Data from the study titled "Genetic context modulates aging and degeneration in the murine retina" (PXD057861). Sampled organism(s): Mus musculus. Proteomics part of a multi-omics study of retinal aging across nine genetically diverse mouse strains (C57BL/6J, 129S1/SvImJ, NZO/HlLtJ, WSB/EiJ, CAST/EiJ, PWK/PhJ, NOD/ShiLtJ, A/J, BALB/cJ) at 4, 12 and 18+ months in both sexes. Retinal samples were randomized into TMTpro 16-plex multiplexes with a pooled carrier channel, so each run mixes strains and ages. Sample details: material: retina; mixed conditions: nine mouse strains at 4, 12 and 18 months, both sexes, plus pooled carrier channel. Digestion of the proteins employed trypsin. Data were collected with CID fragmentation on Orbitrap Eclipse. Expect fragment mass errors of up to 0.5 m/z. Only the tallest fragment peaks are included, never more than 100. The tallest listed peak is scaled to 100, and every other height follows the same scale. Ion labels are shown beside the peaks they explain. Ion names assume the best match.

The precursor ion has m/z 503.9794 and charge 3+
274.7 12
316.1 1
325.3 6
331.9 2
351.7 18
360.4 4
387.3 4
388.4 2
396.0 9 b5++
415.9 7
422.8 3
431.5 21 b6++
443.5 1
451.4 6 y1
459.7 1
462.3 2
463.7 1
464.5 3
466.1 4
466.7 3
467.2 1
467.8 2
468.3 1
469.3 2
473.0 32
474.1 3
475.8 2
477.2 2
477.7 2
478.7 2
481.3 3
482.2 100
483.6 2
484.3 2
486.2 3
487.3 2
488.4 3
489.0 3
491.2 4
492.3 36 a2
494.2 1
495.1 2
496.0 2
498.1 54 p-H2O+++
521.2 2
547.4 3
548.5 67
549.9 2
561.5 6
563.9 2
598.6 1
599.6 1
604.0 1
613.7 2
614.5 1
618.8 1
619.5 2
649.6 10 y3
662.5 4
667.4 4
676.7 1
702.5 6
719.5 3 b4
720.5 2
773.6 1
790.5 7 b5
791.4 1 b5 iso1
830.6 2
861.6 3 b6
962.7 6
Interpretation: [+304.2071]-SQQAAAVVK[+304.2071] - fair
Precursor neutral mass: 1508.916 Da